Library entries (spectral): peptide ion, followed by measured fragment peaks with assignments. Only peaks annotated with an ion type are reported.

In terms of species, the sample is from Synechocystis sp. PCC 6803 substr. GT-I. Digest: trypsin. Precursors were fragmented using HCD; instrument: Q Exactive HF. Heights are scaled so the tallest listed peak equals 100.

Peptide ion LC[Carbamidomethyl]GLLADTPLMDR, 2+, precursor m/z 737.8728
{175.119, 23.3} <y1>
{183.149, 8.9} <int. PL-CO>
{211.144, 9.5} <int. PL>
{218.060, 9.9} <int. C[Carbamidomethyl]G>
{246.127, 11.7} <a2>
{274.122, 37.1} <b2>
{284.197, 7.1} <int. GLL>
{290.146, 4.1} <y2>
{303.149, 6.4} <a3>
{331.143, 100.0} <b3>
{416.232, 31.1} <a4>
{444.227, 30.0} <b4>
{631.323, 24.1} <y5>
{732.371, 55.4} <y6>
{847.398, 42.7} <y7>
{900.425, 4.4} <y8-H2O>
{918.435, 92.1} <y8>
{1031.519, 79.8} <y9>
{1144.604, 9.4} <y10>
{1201.625, 63.1} <y11>
P(correct): 0.99

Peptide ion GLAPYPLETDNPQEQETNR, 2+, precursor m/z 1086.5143
{169.097, 4.5} <int. AP>
{171.113, 11.3} <b2>
{175.119, 8.5} <y1>
{183.149, 7.7} <int. PL-CO>
{211.144, 9.4} <int. PL>
{224.140, 2.4} <b3-H2O>
{233.129, 37.9} <int. PY-CO>
{242.150, 13.3} <b3>
{261.124, 24.3} <int. PY>
{289.162, 5.0} <y2>
{311.208, 5.4} <a4>
{332.161, 5.0} <int. APY>
{339.203, 13.9} <b4>
{340.186, 12.9} <int. PLE>
{358.177, 2.5} <int. PYP>
{390.209, 12.1} <y3>
{441.236, 4.1} <int. PLET>
{471.263, 4.5} <int. PYPL>
{474.272, 12.1} <a5>
{502.266, 9.3} <b5>
{519.252, 14.1} <y4>
{556.260, 14.1} <int. PLETD>
{600.302, 7.9} <int. PYPLE>
{647.311, 16.4} <y5>
{670.307, 7.1} <int. PLETDN>
{712.408, 1.9} <b7>
{776.353, 9.9} <y6>
{826.877, 11.0} <y14-H2O 2+>
{827.378, 13.8} <y14-NH3 2+>
{835.885, 82.1} <y14 2+>
{841.452, 1.8} <b8>
{904.417, 1.8} <y7>
{917.420, 14.0} <y15 2+>
{956.938, 4.4} <y16-H2O 2+>
{957.444, 6.5} <y16-H2O 2+ isotope>
{965.943, 38.6} <y16 2+>
{983.461, 2.1} <y8-H2O>
{1001.465, 83.0} <y8>
{1115.508, 40.1} <y9>
{1230.537, 17.8} <y10>
{1331.584, 41.1} <y11>
{1442.615, 4.3} <y12-H2O>
{1460.628, 29.7} <y12>
{1573.704, 11.6} <y13>
{1652.758, 4.6} <y14-H2O>
{1653.760, 5.7} <y14-H2O isotope>
{1670.763, 100.0} <y14>
{1833.828, 10.8} <y15>
{1930.880, 10.2} <y16>
P(correct): 0.99

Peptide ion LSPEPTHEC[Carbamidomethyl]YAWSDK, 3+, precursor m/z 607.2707
{129.102, 6.0} <y1-H2O>
{130.086, 3.7} <y1-NH3>
{147.113, 8.5} <y1>
{171.113, 4.4} <int. PT-CO>
{173.129, 36.1} <a2>
{199.108, 58.3} <int. PT>
{201.123, 28.2} <b2>
{227.103, 34.4} <int. PE>
{262.140, 5.7} <y2>
{349.171, 14.8} <y3>
{524.183, 3.9} <int. EC[Carbamidomethyl]YA>
{540.565, 46.0} <y13 3+>
{598.246, 15.1} <y9 2+>
{598.746, 17.0} <y9 2+ isotope>
{648.773, 5.9} <y10 2+>
{688.292, 7.6} <y11-H2O 2+>
{697.296, 100.0} <y11 2+>
{752.811, 26.2} <y12-H2O 2+>
{769.349, 4.7} <y6>
{810.344, 25.5} <y13 2+>
{853.861, 6.4} <y14 2+>
{929.381, 7.6} <y7>
{930.382, 8.0} <y7 isotope>
{1393.578, 14.2} <y11>
P(correct): 0.99

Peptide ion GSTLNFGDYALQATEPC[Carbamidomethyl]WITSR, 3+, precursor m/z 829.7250
{175.119, 4.8} <y1>
{185.128, 6.0} <int. AL>
{200.103, 3.1} <int. QA>
{228.098, 11.5} <b3-H2O>
{230.096, 2.6} <int. PC[Carbamidomethyl]-CO>
{231.098, 2.9} <int. TE>
{242.150, 6.2} <int. LQ>
{246.108, 3.4} <b3>
{258.091, 6.0} <int. PC[Carbamidomethyl]>
{262.151, 3.2} <y2>
{313.187, 6.1} <int. ALQ>
{331.198, 2.5} <a4>
{341.182, 4.3} <b4-H2O>
{359.194, 2.6} <b4>
{363.199, 10.9} <y3>
{407.156, 3.1} <int. GDYA>
{444.169, 2.6} <int. PC[Carbamidomethyl]W>
{456.209, 5.1} <b5-NH3>
{460.226, 24.2} <y7 2+>
{476.285, 6.2} <y4>
{603.278, 3.1} <b6-NH3>
{620.304, 3.5} <b6>
{662.363, 9.5} <y5>
{822.390, 9.8} <y6>
{919.446, 100.0} <y7>
{937.410, 7.6} <b9-H2O>
{1008.442, 5.0} <b10-H2O>
{1009.433, 5.6} <b10-NH3>
{1026.452, 8.1} <b10>
{1048.488, 17.4} <y8>
{1139.537, 2.7} <b11>
{1149.536, 23.6} <y9>
{1202.559, 3.8} <y10-H2O>
{1220.573, 18.8} <y10>
{1331.612, 3.4} <y11-NH3>
{1348.632, 7.0} <y11>
P(correct): 0.99